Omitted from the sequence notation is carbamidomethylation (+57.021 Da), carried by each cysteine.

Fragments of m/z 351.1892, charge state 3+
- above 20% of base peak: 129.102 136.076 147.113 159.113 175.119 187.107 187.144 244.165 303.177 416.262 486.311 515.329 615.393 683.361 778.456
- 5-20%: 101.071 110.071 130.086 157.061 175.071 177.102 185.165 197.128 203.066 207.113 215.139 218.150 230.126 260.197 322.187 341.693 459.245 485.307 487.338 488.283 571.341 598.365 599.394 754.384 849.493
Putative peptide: SDAYQALKR
Confidence: 99%
Modified residues: none | Calculated monoisotopic mass: 1050.5458 Da | Order not shown by the fragments: S1-D2, A6-K8
Matched peaks: Imm-Y 136.076; y_1 175.119; y_5 615.393; y_6 778.456; y_4 487.338; y_7 849.493; Imm-Q 101.071; a_2 175.071; y_5-NH3 598.365; b_2 203.066

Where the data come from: Organism(s): Nicotiana benthamiana. The sample: material: leaf nuclear fractions and isolated Cajal bodies; extract: fluorescence-activated sorted nuclei and particles, crosslink reversed; method: label-free, Orbitrap Exploris 480, top20 HCD; pooled peak list. Peptides were produced with trypsin as the protease. Fragments with a clear isotope pattern were recalculated as singly charged ions.